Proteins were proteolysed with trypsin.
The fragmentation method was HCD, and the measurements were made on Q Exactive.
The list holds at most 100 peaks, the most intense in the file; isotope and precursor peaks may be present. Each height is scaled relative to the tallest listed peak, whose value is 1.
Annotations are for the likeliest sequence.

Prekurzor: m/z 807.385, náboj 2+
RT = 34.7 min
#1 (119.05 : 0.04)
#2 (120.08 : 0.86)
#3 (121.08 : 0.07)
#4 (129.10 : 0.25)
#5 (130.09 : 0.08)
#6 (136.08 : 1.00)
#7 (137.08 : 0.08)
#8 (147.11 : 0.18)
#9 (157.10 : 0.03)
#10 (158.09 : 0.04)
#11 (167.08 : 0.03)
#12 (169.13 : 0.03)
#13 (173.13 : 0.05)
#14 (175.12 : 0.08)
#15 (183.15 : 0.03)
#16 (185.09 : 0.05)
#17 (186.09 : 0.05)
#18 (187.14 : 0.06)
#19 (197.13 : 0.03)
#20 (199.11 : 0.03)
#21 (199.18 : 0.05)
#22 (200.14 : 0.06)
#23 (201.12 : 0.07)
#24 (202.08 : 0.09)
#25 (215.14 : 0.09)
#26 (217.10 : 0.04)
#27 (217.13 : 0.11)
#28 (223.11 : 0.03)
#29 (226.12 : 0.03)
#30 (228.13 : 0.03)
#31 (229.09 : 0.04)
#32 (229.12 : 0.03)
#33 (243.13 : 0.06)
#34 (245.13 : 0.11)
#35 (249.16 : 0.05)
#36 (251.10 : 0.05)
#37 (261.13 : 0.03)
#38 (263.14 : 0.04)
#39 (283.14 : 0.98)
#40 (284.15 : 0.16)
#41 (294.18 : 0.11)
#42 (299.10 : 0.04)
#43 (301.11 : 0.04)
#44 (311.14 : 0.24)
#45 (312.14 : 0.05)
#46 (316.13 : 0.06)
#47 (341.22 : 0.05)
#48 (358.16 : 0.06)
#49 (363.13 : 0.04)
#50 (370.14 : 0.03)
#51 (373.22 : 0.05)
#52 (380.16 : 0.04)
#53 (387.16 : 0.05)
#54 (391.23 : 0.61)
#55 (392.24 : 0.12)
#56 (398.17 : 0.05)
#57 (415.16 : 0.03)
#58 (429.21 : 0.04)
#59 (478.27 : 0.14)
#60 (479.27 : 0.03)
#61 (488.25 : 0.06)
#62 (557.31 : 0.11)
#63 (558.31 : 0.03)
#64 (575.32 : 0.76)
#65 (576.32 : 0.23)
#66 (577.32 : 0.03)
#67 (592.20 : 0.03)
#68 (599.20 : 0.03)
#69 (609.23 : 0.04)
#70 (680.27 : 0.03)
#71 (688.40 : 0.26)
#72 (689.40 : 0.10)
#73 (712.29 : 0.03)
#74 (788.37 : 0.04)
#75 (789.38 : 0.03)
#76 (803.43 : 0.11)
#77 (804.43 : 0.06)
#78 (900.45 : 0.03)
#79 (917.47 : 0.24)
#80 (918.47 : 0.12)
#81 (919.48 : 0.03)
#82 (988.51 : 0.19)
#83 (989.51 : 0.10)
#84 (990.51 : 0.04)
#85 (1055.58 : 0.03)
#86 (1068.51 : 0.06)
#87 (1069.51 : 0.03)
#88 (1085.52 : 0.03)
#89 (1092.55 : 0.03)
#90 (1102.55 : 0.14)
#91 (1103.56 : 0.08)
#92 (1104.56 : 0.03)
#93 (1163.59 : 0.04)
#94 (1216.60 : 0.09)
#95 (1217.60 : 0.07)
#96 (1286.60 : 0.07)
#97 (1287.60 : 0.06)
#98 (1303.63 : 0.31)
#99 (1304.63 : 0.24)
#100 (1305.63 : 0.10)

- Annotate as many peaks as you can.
  120.08 [immonium F], 121.08 [immonium F+i], 129.10 [y1-18], 130.09 [y1-17], 136.08 [immonium Y], 137.08 [immonium Y+i], 147.11 [y1], 157.10 [internal PS-28], 158.09 [internal NA-28], 167.08 [internal PS-18], 185.09 [internal PS], 186.09 [internal NA], 201.12 [internal DL-28], 202.08 [internal SN], 217.13 [internal PF-28], 223.11 [internal YS-28], 229.09 [internal NN], 229.12 [internal DL], 245.13 [internal PF], 251.10 [internal YS], 283.14 [a2], 284.15 [a2+i], 294.18 [y2], 301.11 [internal AND], 311.14 [b2], 312.14 [b2+i], 316.13 [internal SNN], 373.22 [y3-18], 380.16 [b3-18], 387.16 [internal SNNA], 391.23 [y3], 392.24 [y3+i], 398.17 [b3], 415.16 [internal NAND], 429.21 [internal PSPF], 478.27 [y4], 479.27 [y4+i], 557.31 [y5-18], 558.31 [y5-18+i], 575.32 [y5], 576.32 [y5+i], 577.32 [y5+2i], 609.23 [b5-17], 680.27 [b6-17], 688.40 [y6], 689.40 [y6+i], 803.43 [y7], 804.43 [y7+i], 900.45 [y8-17], 917.47 [y8], 918.47 [y8+i], 919.48 [y8+2i], 988.51 [y9], 989.51 [y9+i], 990.51 [y9+2i], 1085.52 [y10-17], 1102.55 [y10], 1103.56 [y10+i], 1104.56 [y10+2i], 1216.60 [y11], 1217.60 [y11+i], 1286.60 [y12-17], 1287.60 [y12-17+i], 1303.63 [y12], 1304.63 [y12+i], 1305.63 [y12+2i]

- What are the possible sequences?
  FYSNNANDLPSPFK
Match confidence: secure

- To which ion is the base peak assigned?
  m/z 136.08 represents immonium Y, namely the immonium ion of tyrosine.